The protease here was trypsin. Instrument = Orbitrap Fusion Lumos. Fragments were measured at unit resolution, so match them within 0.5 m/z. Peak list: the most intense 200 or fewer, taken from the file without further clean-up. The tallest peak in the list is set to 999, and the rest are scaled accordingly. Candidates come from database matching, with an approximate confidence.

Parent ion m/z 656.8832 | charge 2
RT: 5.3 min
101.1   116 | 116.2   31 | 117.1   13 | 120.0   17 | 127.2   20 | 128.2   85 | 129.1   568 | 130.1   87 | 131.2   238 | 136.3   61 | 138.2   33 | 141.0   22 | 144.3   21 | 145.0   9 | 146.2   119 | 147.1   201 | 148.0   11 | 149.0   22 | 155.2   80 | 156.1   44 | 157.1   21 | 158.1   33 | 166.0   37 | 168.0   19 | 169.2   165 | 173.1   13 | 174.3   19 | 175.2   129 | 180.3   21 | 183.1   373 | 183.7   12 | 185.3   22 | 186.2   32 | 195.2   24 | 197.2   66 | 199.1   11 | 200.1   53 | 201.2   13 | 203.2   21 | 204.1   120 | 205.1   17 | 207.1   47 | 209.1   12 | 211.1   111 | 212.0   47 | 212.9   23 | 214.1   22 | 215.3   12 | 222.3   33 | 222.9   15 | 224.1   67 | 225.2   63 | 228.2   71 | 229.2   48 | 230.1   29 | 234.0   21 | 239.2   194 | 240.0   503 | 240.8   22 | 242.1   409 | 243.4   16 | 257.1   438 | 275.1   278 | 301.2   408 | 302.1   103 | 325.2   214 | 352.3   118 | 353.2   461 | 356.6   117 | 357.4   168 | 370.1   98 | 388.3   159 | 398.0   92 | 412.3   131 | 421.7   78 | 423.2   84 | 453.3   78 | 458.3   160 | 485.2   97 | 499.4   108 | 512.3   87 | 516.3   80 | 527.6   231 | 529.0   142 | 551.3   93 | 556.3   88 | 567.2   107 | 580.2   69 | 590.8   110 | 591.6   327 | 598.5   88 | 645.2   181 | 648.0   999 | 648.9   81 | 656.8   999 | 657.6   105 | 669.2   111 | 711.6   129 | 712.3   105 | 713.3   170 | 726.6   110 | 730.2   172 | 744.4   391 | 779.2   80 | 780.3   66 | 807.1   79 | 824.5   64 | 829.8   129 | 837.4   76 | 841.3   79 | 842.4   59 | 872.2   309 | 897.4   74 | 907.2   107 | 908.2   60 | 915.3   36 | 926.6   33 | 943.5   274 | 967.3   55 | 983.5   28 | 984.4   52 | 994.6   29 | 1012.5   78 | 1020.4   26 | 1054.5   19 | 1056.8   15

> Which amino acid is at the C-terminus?
K, that is, lysine.

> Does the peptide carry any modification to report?
No, none to report.

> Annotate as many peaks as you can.
m/z 147.1: y1 +K
m/z 275.1: y2 +K
m/z 388.3: y3 +L
m/z 516.3: y4 +Q
m/z 645.2: y5 +E
m/z 744.4: y6 +V
m/z 872.2: y7 +Q
m/z 943.5: y8 +A
m/z 529.0: y9²⁺ +I
m/z 257.1: b2 +QQ
m/z 370.1: b3 +I
m/z 129.1: y1-H2O
m/z 240.0: b2-NH3
m/z 352.3: b3-H2O
m/z 353.2: b3-NH3
m/z 423.2: b4-H2O
m/z 551.3: b5-H2O
m/z 779.2: b7-H2O
m/z 907.2: b8-H2O
m/z 1020.4: b9-H2O
m/z 101.1: a1
m/z 897.4: a8
m/z 648.0: precursor-H2O²⁺
m/z 908.2: b8-H2O isotope

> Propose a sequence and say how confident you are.
  QQIAQVEQLKK - 0.99

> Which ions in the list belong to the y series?
y1, y2, y3, y4, y5, y6, y7, y8 and y9.

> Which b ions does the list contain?
b2 and b3.